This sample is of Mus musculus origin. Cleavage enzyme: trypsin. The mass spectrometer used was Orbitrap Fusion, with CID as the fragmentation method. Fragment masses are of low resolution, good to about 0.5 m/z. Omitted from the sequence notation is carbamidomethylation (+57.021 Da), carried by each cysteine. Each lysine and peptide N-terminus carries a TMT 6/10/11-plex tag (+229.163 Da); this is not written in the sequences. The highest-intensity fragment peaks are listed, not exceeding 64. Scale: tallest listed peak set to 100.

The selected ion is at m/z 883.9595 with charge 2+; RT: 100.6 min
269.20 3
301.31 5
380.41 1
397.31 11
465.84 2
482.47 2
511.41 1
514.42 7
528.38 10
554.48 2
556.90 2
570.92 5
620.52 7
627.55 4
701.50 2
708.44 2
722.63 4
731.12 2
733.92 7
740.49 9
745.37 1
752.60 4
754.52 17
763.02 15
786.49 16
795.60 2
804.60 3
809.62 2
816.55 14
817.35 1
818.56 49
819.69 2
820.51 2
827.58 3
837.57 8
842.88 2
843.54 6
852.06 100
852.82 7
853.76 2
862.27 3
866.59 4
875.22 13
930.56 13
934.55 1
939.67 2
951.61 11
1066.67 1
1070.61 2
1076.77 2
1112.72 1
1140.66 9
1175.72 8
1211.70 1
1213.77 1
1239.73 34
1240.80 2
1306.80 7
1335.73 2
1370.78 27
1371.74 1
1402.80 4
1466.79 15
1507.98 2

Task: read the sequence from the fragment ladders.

A neutral mass of 1765.904 Da follows from the precursor at m/z 883.9595 with charge 2+.

Starting from water plus a proton (19.018), the y series reads from the C-terminus:
y? 397.31: +378.29 = a stretch that the mass alone does not identify
y? 528.38: +131.07 = M
y? 627.55: +99.17 = V
y? 740.49: +112.94 = L/I
y? 837.57: +97.08 = P
y? 951.61: +114.04 = N
y? 1466.79: +515.18 = a stretch that the mass alone does not identify
Last y ion to whole peptide (MH+): 300.12 = A with the terminal +229.16

b series, read from the N-terminus, starting from a proton (1.007):
b1 301.31: +300.30 = A with the terminal +229.16
b? 554.48: +253.17 = perhaps P + R (order unknown)
b? 701.50: +147.02 = a gap consistent with F, or M(+15.99)
b? 816.55: +115.05 = D
b? 930.56: +114.01 = N
b? 1140.66: +210.10 = perhaps L/I + P (order unknown)
b? 1239.73: +99.07 = V
b? 1370.78: +131.05 = M
b? 1507.98: +137.20 = H
End of the b ladder to MH+ - H2O: 240.92 = perhaps L/I + Q (order unknown)

Result: A<gap 253.17><gap 147.02>DNPLVMH<gap 240.92>, incomplete where a mass is shown. I and L are not distinguished.

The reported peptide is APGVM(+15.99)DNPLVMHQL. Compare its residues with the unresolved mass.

Gap 253.17 -> PGV (253.143)
Gap 147.02 -> M(+15.99) (147.035)
Gap 240.92 -> QL (241.143)
Its calculated mass is 1765.906 Da, and the precursor gives 1765.904.

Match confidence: 95%
Annotated peaks: b1 at 301.31, y3 at 397.31, y4 at 528.38, b4 at 554.48, y5 at 627.55, b5 at 701.50, y6-H2O at 722.63, y13++ at 733.92, y6 at 740.49, b12++ at 754.52, b6 at 816.55, b13++ at 818.56, y7 at 837.57, parent-H2O++ at 875.22, b7 at 930.56, y8 at 951.61, b9 at 1140.66, b10 at 1239.73, b10 isotope at 1240.80, b11 at 1370.78, b11 isotope at 1371.74, y13 at 1466.79, b12 at 1507.98